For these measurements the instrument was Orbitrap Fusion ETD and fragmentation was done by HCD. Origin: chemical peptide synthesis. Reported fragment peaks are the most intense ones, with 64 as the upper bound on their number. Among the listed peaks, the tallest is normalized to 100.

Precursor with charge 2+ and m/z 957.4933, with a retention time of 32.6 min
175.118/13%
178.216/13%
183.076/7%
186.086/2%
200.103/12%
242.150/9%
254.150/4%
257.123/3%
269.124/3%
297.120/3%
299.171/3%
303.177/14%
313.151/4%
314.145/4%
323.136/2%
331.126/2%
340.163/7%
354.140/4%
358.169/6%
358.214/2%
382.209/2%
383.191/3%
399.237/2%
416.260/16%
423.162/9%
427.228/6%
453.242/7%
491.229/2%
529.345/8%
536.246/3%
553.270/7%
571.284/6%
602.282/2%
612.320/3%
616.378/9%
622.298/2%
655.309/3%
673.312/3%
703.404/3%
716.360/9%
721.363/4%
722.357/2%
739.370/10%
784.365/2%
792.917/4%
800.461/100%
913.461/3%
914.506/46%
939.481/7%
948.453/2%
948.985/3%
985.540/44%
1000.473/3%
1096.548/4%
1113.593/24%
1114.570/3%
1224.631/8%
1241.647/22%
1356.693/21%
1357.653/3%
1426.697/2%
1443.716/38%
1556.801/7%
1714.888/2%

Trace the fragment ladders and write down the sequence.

From precursor m/z 957.4933 and charge 2+, the neutral mass comes to 1912.972 Da.

The y ions, taken from the C-terminus, build up from water plus a proton (19.018):
y1 175.118: +156.100 = R
y2 303.177: +128.059 = Q
y3 416.260: +113.083 = L/I
y4 529.345: +113.085 = L/I
y5 616.378: +87.033 = S
y6 703.404: +87.026 = S
y7 800.461: +97.057 = P
y8 914.506: +114.045 = N
y9 985.540: +71.034 = A
y10 1113.593: +128.053 = Q
y11 1241.647: +128.054 = Q
y12 1356.693: +115.046 = D
y13 1443.716: +87.023 = S
y14 1556.801: +113.085 = L/I
y16 1714.888: +158.087 = possibly A + S, or G + T
Final y -> MH+: 199.09 = possibly A + Q

b series from the N-terminal end, starting value H+ (1.007):
b2 200.103: +199.096 = possibly A + Q
b3 257.123: +57.020 = G
b4 358.169: +101.046 = T
b ion 673.312: +315.143 = a gap that this step does not resolve
b ion 1000.473: +327.161 = a gap that this step does not resolve

Result: <gap 199.096>GTLSDQQANPSSLLQR, incomplete where a mass is shown. Leu and Ile weigh the same, so both are written L.

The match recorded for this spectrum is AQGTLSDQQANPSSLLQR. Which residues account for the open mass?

Gap 199.096 -> AQ (199.096)
Its calculated mass is 1912.960 Da, and the precursor gives 1912.972.

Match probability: 90%
Annotation: 175.118 is y1 | 183.076 is b2-NH3 | 186.086 is int(QG) | 200.103 is b2 | 242.150 is int(LQ) | 257.123 is b3 | 303.177 is y2 | 314.145 is int(QAN) | 331.126 is int(SDQ) | 340.163 is b4-H2O | 358.169 is b4 | 399.237 is y3-NH3 | 416.260 is y3 | 453.242 is b5-H2O | 529.345 is y4 | 612.320 is y11-H2O²⁺ | 616.378 is y5 | 655.309 is b7-H2O | 673.312 is b7 | 703.404 is y6 | 722.357 is y13²⁺ | 800.461 is y7 | 913.461 is y17-NH3²⁺ | 914.506 is y8 | 948.985 is p-NH3²⁺ | 985.540 is y9 | 1000.473 is b10 | 1113.593 is y10 | 1224.631 is y11-NH3 | 1241.647 is y11 | 1356.693 is y12 | 1426.697 is y13-NH3 | 1443.716 is y13 | 1556.801 is y14 | 1714.888 is y16